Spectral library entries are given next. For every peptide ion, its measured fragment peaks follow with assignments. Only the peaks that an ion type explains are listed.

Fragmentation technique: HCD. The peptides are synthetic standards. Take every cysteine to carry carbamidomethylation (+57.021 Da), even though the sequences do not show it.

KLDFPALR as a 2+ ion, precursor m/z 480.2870
112.087 12 imm R-NH3
120.081 33 imm F
141.102 12 internal-PA-CO
158.092 28 y1-NH3
169.097 54 internal-PA
175.119 233 y1
214.191 41 a2
217.133 11 internal-FP-CO
224.176 66 b2-H2O
225.159 33 b2-NH3
228.650 13 y4(2+)
229.117 14 internal-LD
242.186 39 b2
245.128 11 internal-FP
271.176 54 y2-NH3
282.181 54 internal-PAL
288.202 19 y2
316.165 30 internal-FPA
339.203 28 b3-H2O
340.186 40 b3-NH3
342.215 17 y3-NH3
357.213 36 b3
359.240 23 y3
360.154 26 internal-DFP
429.253 13 internal-FPAL
431.192 27 internal-DFPA
439.266 175 y4-NH3
456.292 379 y4
471.773 23 parent-NH3(2+)
476.286 25 a4
504.282 16 b4
586.336 70 y5-NH3
603.361 999 y5
672.370 11 b6
700.378 12 y6-H2O
701.359 30 y6-NH3
718.388 632 y6
814.445 13 y7-NH3
831.472 406 y7
Probability correct: 99%

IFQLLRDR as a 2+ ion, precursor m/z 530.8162
112.087 96 imm R-NH3
120.081 193 imm F
175.119 999 y1
233.165 501 a2
261.160 200 b2
276.134 99 internal-FQ
290.145 107 y2
336.709 60 y5(2+)
389.218 242 b3
392.228 74 y6-NH3(2+)
400.740 211 y6(2+)
429.220 97 y3-NH3
465.760 99 y7-NH3(2+)
474.274 513 y7(2+)
502.303 74 b4
521.813 161 parent-H2O(2+)
522.306 262 parent-NH3(2+)
541.315 39 y4-H2O
542.305 223 y4-NH3
559.330 67 y4
654.405 41 y5-H2O
655.389 305 y5-NH3
672.413 79 y5
771.486 59 b6
783.447 420 y6-NH3
800.475 122 y6
886.515 722 b7
930.516 234 y7-NH3
947.541 42 y7
Probability correct: 99%

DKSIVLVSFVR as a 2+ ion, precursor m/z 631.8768
175.119 80 y1
201.123 19 internal-SI
226.118 405 b2-H2O
244.129 560 b2
274.188 36 y2
313.151 112 b3-H2O
331.162 183 b3
416.252 52 a4
421.255 94 y3
426.235 140 b4-H2O
444.245 353 b4
508.288 369 y4
515.319 48 a5
525.305 90 b5-H2O
543.314 360 b5
574.364 333 y10(2+)
607.358 450 y5
622.873 730 parent-H2O(2+)
628.407 21 a6
638.393 54 b6-H2O
656.397 248 b6
720.440 736 y6
737.459 26 b7-H2O
755.466 206 b7
819.509 872 y7
842.497 53 b8
932.594 335 y8
1019.625 999 y9
1088.637 46 b10
Probability correct: 99%

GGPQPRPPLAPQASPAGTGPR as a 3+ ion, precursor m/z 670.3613
198.124 17 internal-PQ-CO
226.119 153 internal-PQ
297.156 48 internal-APQ
328.180 81 y7(2+)
340.162 50 b4
371.696 30 y8(2+)
384.188 39 internal-PQAS
450.755 17 b9(2+)
486.275 121 b10(2+)
487.263 20 y5
510.765 42 y11-H2O(2+)
511.259 70 y11-NH3(2+)
519.770 999 y11(2+)
534.801 35 b11(2+)
555.289 64 y12(2+)
558.299 19 y6
593.316 32 b6
598.831 93 b12(2+)
632.343 55 y19(3+)
632.681 73 y19(3+) isotope
634.349 159 b13(2+)
655.353 325 y7
664.360 34 parent-H2O(3+)
677.865 132 b14(2+)
708.884 32 y15(2+)
742.385 179 y8
813.422 199 y9
826.951 23 y17-NH3(2+)
835.461 216 y17(2+)
900.505 79 b9
941.481 41 y10
943.554 21 a10
971.543 638 b10
1038.533 96 y11
1267.693 14 b13
1354.723 14 b14
1355.724 17 b14 isotope
Probability correct: 99%

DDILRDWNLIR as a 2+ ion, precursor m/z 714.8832
175.119 166 y1
271.176 24 y2-NH3
288.203 28 y2
344.146 36 b3
514.744 18 b8(2+)
515.332 19 y4
571.285 20 b9(2+)
591.346 20 y9-NH3(2+)
599.856 999 y9(2+)
613.330 34 b5
648.860 22 y10-NH3(2+)
657.370 573 y10(2+)
684.377 22 y5-NH3
701.410 272 y5
705.879 116 parent-H2O(2+)
706.373 343 parent-NH3(2+)
728.357 247 b6
816.437 44 y6
955.510 30 y7-NH3
1028.480 37 b8
1068.590 23 y8-NH3
1141.571 50 b9
1254.649 115 b10
Probability correct: 99%